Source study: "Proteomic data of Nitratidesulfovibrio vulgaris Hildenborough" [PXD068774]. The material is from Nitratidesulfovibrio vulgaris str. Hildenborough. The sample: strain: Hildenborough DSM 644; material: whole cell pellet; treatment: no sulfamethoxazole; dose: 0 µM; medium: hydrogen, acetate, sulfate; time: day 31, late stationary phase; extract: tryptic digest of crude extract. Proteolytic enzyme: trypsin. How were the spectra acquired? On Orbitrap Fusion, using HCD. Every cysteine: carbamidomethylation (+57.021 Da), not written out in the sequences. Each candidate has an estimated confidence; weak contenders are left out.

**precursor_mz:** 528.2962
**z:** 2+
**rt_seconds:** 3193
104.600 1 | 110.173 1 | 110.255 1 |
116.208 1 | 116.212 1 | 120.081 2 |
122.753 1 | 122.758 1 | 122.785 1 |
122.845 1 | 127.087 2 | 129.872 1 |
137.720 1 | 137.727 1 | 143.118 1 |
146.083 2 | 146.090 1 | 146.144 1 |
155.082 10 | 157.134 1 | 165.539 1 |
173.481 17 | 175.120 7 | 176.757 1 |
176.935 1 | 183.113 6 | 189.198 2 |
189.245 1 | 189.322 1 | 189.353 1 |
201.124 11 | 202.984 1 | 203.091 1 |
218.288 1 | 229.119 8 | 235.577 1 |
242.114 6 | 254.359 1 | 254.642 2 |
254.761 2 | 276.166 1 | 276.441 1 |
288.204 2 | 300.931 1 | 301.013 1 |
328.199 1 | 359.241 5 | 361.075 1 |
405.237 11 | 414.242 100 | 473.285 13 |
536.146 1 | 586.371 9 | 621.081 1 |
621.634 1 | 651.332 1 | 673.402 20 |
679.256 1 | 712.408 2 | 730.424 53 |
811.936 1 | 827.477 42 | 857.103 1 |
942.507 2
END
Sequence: LDPGSLNALR (high, 99%)
Elemental formula: C45H78N14O15
Calculated monoisotopic mass: 1054.5771 Da
Precursor error: +0.7 ppm
Matched intensity: 79%
Bonds covered: 9 of 9
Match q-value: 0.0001
From protein: Pyruvate ferredoxin oxidoreductase, alpha subunit (porA, Q72BR5)
Taxon: Nitratidesulfovibrio vulgaris
Annotated peaks:
127.087 internal PG-CO
155.082 internal PG
175.120 y1
201.124 a2
229.119 b2
242.114 internal PGS
288.204 y2
328.199 y6-H2O²⁺
359.241 y3
405.237 y8-H2O²⁺
414.242 y8²⁺
473.285 y4
586.371 y5
673.402 y6
712.408 y7-H2O
730.424 y7
827.477 y8
942.507 y9